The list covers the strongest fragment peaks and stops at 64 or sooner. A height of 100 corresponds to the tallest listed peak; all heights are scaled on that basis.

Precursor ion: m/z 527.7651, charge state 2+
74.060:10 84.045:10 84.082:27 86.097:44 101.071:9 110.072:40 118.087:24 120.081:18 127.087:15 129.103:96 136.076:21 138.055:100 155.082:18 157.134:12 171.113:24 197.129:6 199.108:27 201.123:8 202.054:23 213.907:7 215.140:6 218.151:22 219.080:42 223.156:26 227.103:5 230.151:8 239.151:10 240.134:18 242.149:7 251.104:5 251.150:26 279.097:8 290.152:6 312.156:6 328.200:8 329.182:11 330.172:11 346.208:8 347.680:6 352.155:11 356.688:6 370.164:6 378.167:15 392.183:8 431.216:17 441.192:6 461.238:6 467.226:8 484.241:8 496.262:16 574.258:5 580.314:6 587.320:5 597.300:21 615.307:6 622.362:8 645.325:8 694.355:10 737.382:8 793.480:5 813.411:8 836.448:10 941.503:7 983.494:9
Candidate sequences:
1. AM[+15.9949]VDYLQKA (confidence 0.99)
Molecular formula: C46H75N11O15S
Calculated monoisotopic mass: 1053.5165 Da
Bonds covered: 7 of 8
Protein: Syntaxin-binding protein 5 (STXBP5, Q5T5C0)
Position in protein: 653-661
Measured neutral mass: 1053.516 Da
Order not fixed by the main ion series: K8-A9
Fragment matches: 86.097 -> imm. L/I; 219.080 -> b2; 84.082 -> imm. K-NH3; 218.151 -> y2; 136.076 -> imm. Y; 155.082 -> b2-CH4SO; 378.167 -> int. VDY; 329.182 -> y3-NH3; 836.448 -> y7; 84.045 -> imm. Q-NH3; 101.071 -> imm. Q; 983.494 -> y8; 230.151 -> y4++; 328.200 -> y3-H2O; 737.382 -> y6; 346.208 -> y3; 622.362 -> y5; 645.325 -> b6-CH4SO; 392.183 -> int. DYL; 201.123 -> y2-NH3; 290.152 -> a3

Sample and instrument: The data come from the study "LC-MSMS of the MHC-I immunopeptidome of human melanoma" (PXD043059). Sample species: Homo sapiens. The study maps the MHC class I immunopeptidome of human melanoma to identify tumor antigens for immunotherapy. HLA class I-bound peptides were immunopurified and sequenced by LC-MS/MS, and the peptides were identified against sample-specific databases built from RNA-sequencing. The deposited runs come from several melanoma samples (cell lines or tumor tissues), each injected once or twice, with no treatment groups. Recorded for this sample: extract: MHC class I immunoprecipitated peptides. Digestion: none; peptides measured without protease treatment. The experiment used orbitrap as its mass spectrometer.